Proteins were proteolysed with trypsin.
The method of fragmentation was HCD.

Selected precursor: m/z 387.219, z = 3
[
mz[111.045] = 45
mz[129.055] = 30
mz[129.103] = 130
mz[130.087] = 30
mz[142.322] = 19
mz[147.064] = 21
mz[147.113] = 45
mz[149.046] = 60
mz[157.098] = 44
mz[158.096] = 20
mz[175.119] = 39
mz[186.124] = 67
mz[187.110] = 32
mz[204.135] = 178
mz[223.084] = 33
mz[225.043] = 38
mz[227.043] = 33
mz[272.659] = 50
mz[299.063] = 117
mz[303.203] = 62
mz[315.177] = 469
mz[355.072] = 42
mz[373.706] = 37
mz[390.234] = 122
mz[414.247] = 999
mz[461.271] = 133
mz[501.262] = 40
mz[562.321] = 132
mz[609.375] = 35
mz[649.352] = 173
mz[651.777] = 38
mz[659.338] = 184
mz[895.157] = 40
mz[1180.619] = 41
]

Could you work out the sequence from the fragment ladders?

Since the precursor at m/z 387.219 has charge 3+, its neutral mass is 1158.635 Da.

y-ion series, C-terminus onward, starting at 19.018 (water plus a proton):
y1 147.113: +128.095 = K
y2 204.135: +57.022 = G
y3 303.203: +99.068 = V
y4 390.234: +87.031 = S
y5 461.271: +71.037 = A
y6 562.321: +101.050 = T
y7 649.352: +87.031 = S
Going from the last y ion to the whole peptide (MH+): 510.29 = residues not identified by this step

Take a proton (1.007) as the start and read the b series from the N-terminus:
b ion 315.177: +314.170 = a gap, perhaps K + W
b ion 414.247: +99.070 = V

Joining the ladders at b 414.247 and y 649.352: 97.05 = P

Sequence with mass gaps: [314.170]VPSTASVGK.

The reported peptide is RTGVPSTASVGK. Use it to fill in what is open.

314.170: RTG, 314.170 by calculation
Whole peptide: calculated 1158.636 Da, measured 1158.635.

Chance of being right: 0.99
Interpreted peaks: y1 at 147.113, y2 at 204.135, y3 at 303.203, y4 at 390.234, y5 at 461.271, y6 at 562.321, y7 at 649.352, y8^2 at 373.706, b3 at 315.177, b4 at 414.247, y1-H2O at 129.103, y1-NH3 at 130.087, y2-H2O at 186.124, y2-NH3 at 187.110, y6-H2O^2 at 272.659, int(GV) at 157.098